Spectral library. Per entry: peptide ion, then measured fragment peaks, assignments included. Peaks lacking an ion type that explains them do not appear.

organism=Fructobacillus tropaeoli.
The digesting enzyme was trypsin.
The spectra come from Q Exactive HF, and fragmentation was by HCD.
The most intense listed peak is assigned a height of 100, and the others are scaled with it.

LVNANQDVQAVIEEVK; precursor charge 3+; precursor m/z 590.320
72.081 / 94 = V immonium, 74.061 / 2 = y1^2+, 84.045 / 19 = E-18 immonium, 84.081 / 6 = K-17 immonium, 86.097 / 100 = L/I immonium,
87.056 / 4 = N immonium, 88.040 / 4 = D immonium, 101.071 / 20 = Q immonium, 102.055 / 3 = E immonium, 129.102 / 10 = y1-18,
130.087 / 5 = y1-17, 143.118 / 22 = internal AV-28, 147.113 / 12 = y1, 158.093 / 3 = internal NA-28, 171.113 / 12 = internal AV,
185.165 / 26 = a2, 186.088 / 5 = internal NA, 200.103 / 2 = internal QA, 213.160 / 12 = b2, 215.139 / 7 = internal IE-28,
228.134 / 3 = internal VQ, 243.135 / 9 = internal IE, 244.093 / 3 = internal QD, 246.182 / 9 = y2, 259.092 / 3 = internal EE,
284.196 / 3 = internal AVI, 299.173 / 3 = internal VQA, 310.176 / 4 = b3-17, 327.203 / 7 = b3, 357.215 / 3 = y3-18,
372.176 / 7 = internal IEE, 375.223 / 4 = y3, 398.240 / 5 = b4, 449.259 / 2 = y8-18^2+, 471.245 / 4 = internal VIEE,
504.266 / 8 = y4, 512.284 / 3 = b5, 617.351 / 9 = y5, 716.419 / 4 = y6, 755.367 / 4 = b7,
787.457 / 4 = y7
How sure: very strong, 99%

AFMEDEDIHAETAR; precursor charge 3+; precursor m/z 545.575
74.060 / 3 = T immonium, 84.045 / 3 = E-18 immonium, 86.097 / 55 = L/I immonium, 88.040 / 2 = D immonium, 102.055 / 5 = E immonium,
104.053 / 39 = M immonium, 110.071 / 16 = H immonium, 120.081 / 100 = F immonium, 158.092 / 2 = y1-17, 173.092 / 2 = internal TA,
175.119 / 12 = y1, 191.118 / 92 = a2, 201.123 / 6 = internal DI-28, 217.081 / 3 = internal ED-28, 219.112 / 30 = b2,
227.066 / 4 = internal ED-18, 229.116 / 3 = internal DI, 233.095 / 14 = internal ME-28, 245.077 / 10 = internal ED, 246.156 / 2 = y2,
251.150 / 3 = internal IH, 261.090 / 10 = internal ME, 342.674 / 8 = y6^2+, 347.202 / 8 = y3, 360.103 / 9 = internal DED,
376.116 / 5 = internal MED, 399.217 / 4 = y7^2+, 456.727 / 2 = y8^2+, 476.245 / 8 = y4, 489.145 / 4 = internal EDED,
547.283 / 24 = y5, 578.765 / 5 = y10^2+, 634.279 / 3 = y11-18^2+, 643.286 / 3 = y11^2+, 684.341 / 19 = y6,
708.804 / 2 = y12^2+
How sure: very strong, 99%

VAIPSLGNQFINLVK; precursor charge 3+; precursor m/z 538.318
70.066 / 26 = P immonium, 72.081 / 42 = V immonium, 74.061 / 2 = y1^2+, 84.045 / 7 = Q-17 immonium, 84.081 / 5 = K-17 immonium,
86.097 / 100 = L/I immonium, 87.056 / 7 = N immonium, 101.071 / 5 = Q immonium, 120.081 / 24 = F immonium, 129.102 / 7 = y1-18,
130.086 / 7 = y1-17, 143.118 / 12 = a2, 147.113 / 13 = y1, 157.097 / 5 = internal PS-28, 167.081 / 5 = internal PS-18,
171.113 / 25 = b2, 172.072 / 3 = internal GN, 185.092 / 8 = internal PS, 200.139 / 3 = internal IN-28, 228.134 / 8 = internal IN,
246.180 / 8 = y2, 280.166 / 6 = internal IPS-18, 284.195 / 5 = b3, 298.175 / 3 = internal IPS, 327.203 / 2 = internal NLV,
341.218 / 5 = internal INL, 355.197 / 3 = internal PSLG, 359.266 / 3 = y3, 375.202 / 5 = internal FIN, 440.288 / 1 = a5,
450.272 / 3 = b5-18, 468.280 / 2 = b5, 469.240 / 2 = internal PSLGN, 473.307 / 7 = y4, 586.390 / 9 = y5,
733.455 / 3 = y6
How sure: very strong, 99%

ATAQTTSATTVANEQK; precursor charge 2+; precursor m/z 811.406
72.081 / 9 = V immonium, 74.061 / 14 = T immonium, 84.045 / 30 = E-18 immonium, 101.071 / 73 = Q immonium, 129.102 / 10 = y1-18,
130.086 / 13 = y1-17, 145.097 / 50 = a2, 147.112 / 28 = y1, 155.081 / 67 = b2-18, 173.092 / 100 = b2,
185.091 / 15 = internal TT-18, 200.103 / 90 = internal AQ, 203.103 / 14 = internal TT, 212.102 / 22 = internal QT-18, 226.119 / 77 = b3-18,
230.113 / 30 = internal QT, 257.159 / 15 = y2-18, 258.145 / 28 = y2-17, 275.170 / 22 = y2, 283.139 / 23 = internal TAQ-18,
301.151 / 44 = internal TAQ, 354.177 / 17 = b4-18, 372.187 / 25 = b4, 386.204 / 22 = y3-18, 402.195 / 12 = internal TAQT,
404.215 / 21 = y3, 437.213 / 12 = y8-17^2+, 455.223 / 19 = b5-18, 456.213 / 9 = b5-17, 473.233 / 11 = b5,
501.226 / 10 = y4-17, 518.259 / 43 = y4, 589.293 / 71 = y5, 688.362 / 23 = y6, 789.403 / 15 = y7
How sure: very strong, 98%